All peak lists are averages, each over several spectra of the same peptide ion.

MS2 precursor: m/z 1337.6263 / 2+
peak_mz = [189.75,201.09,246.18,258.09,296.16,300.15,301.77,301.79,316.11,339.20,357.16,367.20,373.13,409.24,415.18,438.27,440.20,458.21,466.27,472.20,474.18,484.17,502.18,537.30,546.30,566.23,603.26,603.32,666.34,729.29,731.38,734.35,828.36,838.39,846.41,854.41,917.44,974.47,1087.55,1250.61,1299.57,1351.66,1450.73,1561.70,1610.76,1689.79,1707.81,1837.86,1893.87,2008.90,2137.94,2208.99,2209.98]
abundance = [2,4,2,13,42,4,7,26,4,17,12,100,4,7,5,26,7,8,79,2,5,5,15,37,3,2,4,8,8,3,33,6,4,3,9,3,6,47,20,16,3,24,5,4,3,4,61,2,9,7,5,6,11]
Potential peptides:
1) Q[Gln->pyro-Glu]IAAVAEDGEPC[Carbamidomethyl]VTYIGADGAGHYVK (confidence 0.99)
PTMs: cyclisation to pyroglutamate on Q1 and carbamidomethylation on C12 | Molecular formula: C117H176N30O40S | Calculated monoisotopic mass: 2673.2381 Da | Share of listed intensity explained: 88%
Peak identities:
201.09,internal AE
246.18,y2+
258.09,internal PC[Carbamidomethyl]
296.16,b3+
300.15,internal VAE
316.11,internal AED
339.20,a4+
357.16,internal PC[Carbamidomethyl]V
367.20,b4+
373.13,internal AEDG
409.24,y3+
415.18,internal VAED
438.27,a5+
458.21,internal PC[Carbamidomethyl]VT
466.27,b5+
537.30,b6+
546.30,y4+
603.32,y5+
666.34,b7+
731.38,y7+
734.35,internal PC[Carbamidomethyl]VTYI
838.39,b9+
846.41,y8+
854.41,y16++
917.44,y9+
974.47,y10+
1087.55,y11+
1250.61,y12+
1351.66,y13+
1450.73,y14+
1610.76,y15+
1689.79,y16-H2O+
1707.81,y16+
1893.87,y18+
2008.90,y19+
2137.94,y20+
2208.99,y21+
2209.98,y21+ isotope

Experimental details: Species of origin: Escherichia coli. Fragmentation used: HCD.